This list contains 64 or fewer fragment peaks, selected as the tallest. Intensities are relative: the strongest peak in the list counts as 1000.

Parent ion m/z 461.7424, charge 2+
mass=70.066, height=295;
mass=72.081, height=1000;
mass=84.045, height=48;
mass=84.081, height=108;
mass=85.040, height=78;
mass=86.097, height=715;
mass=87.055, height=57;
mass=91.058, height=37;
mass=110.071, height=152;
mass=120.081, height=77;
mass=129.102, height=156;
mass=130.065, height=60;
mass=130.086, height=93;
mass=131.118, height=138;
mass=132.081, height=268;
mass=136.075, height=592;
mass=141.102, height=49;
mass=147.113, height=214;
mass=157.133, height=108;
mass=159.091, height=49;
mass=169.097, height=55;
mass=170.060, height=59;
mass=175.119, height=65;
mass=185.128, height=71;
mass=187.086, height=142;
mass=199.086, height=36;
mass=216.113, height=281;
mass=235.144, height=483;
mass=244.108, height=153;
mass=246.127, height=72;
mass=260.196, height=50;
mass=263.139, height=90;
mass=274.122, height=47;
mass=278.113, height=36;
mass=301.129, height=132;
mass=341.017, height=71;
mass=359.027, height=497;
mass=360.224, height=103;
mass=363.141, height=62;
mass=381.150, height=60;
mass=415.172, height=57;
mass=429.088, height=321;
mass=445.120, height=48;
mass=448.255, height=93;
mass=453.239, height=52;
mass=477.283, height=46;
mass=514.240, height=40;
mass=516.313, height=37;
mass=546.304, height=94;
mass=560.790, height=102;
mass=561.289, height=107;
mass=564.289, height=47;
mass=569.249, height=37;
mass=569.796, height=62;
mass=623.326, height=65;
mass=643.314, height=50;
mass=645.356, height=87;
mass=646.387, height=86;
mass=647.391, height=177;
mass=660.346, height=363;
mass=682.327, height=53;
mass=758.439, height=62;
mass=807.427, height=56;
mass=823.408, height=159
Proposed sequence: VYNWNVK
Match probability: 0.99
Molecular formula: C44H63N11O11
Calculated mass: 921.4709 Da
Matched intensity: 40%
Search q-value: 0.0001
Protein match: Prefoldin subunit 3 (NEZAVI_LOCUS10911, A0A9P0HGE4)
Protein positions: 172-178
Species: Nezara viridula
Measured neutral mass: 921.470 Da
Assignments:
m/z 72.081: immonium V
m/z 136.075: immonium Y
m/z 235.144: a2
m/z 660.346: y5
m/z 147.113: y1
m/z 823.408: y6
m/z 129.102: y1-H2O
m/z 84.081: immonium K-NH3
m/z 360.224: y3
m/z 546.304: y4
m/z 130.086: y1-NH3
m/z 263.139: b2
m/z 87.055: immonium N
m/z 415.172: int(NWN)
m/z 643.314: y5-NH3
m/z 159.091: immonium W
m/z 514.240: int(NWNV)

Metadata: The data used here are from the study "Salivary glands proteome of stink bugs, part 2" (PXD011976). Species sampled: Nezara viridula. The sample: material: salivary glands; sex and stage: mature female; extract: soluble protein extract, trypsin digest. The protease here was trypsin. Measured on Q Exactive Plus.